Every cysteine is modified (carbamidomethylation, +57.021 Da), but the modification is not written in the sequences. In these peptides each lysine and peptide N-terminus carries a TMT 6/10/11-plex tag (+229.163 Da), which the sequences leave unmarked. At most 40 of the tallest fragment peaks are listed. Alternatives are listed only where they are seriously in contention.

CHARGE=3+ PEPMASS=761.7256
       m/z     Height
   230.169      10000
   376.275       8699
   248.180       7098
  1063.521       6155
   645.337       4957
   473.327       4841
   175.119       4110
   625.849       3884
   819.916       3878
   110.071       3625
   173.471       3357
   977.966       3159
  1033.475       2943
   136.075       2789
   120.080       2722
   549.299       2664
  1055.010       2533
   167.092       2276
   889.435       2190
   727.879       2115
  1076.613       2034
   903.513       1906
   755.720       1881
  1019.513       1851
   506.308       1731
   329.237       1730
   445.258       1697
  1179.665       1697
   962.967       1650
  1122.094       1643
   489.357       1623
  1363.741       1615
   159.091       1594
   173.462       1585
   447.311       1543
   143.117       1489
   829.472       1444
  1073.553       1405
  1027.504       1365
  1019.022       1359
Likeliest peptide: VSNDLCDEEKEFLAR
Match probability: 0.99
Close rivals: n/a
Molecular formula: C92[13C]8H161N23[15N]2O33S
Matched intensity: 40%
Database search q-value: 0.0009
Species: Chaetomium thermophilum
What each peak is: 120.080 = imm. F | 175.119 = y1 | 230.169 = tag ion | 329.237 = b1 | 506.308 = y4 | 625.849 = y8²⁺ | 645.337 = b4 | 755.720 = precursor-H2O³⁺ | 819.916 = y11²⁺ | 889.435 = b11²⁺ | 962.967 = b12²⁺ | 977.966 = y14²⁺ | 1019.513 = b13²⁺ | 1033.475 = b7

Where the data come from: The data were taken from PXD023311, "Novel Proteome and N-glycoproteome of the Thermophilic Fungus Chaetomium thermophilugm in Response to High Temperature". Sample organism: Thermochaetoides thermophila. Sample details: strain: CGMCC 3.17990; material: mycelium; medium: CCM medium; time: 3 days growth; temperature: 30, 50 and 55 °C mixed in one TMT set; fraction: 6. Proteins were digested with trypsin. The peptide ions were fragmented by HCD; the mass spectrometer was Q Exactive Plus.